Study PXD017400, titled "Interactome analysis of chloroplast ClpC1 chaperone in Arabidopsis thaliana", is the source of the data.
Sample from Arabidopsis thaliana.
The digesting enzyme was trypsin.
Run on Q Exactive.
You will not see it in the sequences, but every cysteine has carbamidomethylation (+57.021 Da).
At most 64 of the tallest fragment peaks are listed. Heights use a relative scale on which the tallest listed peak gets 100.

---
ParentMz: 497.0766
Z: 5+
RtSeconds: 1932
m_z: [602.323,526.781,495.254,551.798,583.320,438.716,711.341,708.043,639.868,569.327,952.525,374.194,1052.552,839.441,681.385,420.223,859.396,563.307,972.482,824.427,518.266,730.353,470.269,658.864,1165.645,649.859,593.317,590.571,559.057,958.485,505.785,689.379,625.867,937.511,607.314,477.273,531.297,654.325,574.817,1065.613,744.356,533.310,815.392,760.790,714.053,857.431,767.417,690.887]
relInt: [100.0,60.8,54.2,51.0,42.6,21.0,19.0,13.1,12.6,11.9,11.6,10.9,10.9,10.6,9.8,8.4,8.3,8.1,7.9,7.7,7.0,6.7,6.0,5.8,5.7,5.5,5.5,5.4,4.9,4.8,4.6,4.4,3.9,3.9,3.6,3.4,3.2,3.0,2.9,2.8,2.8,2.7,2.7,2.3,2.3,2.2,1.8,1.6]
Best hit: NVKGPVREGDILTLLESEREAR (probable, 90%)
PTMs: none
Formula: C105H181N33O36
Precursor mass error: +4.8 ppm
Backbone bonds with an ion: 10 of 21
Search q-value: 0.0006
Order not fixed by the main ion series: N1-K3, G4-G9, S17-E18, R19-R22
Labelled peaks:
  374.194 y6++
  438.716 y7++
  477.273 y12+++
  495.254 y8++
  518.266 b10-NH3++
  526.781 b10++
  531.297 y4
  551.798 y9++
  574.817 b11-NH3++
  583.320 b11++
  593.317 y10-H2O++
  602.323 y10++
  639.868 b12++
  649.859 y11-H2O++
  654.325 int PVREGD
  658.864 y11++
  681.385 b13-H2O++
  714.053 y19+++
  730.353 y6-NH3
  857.431 y15-NH3++
  859.396 y7-NH3
  937.511 b9
  972.482 y8-NH3
  1052.552 b10
  1165.645 b11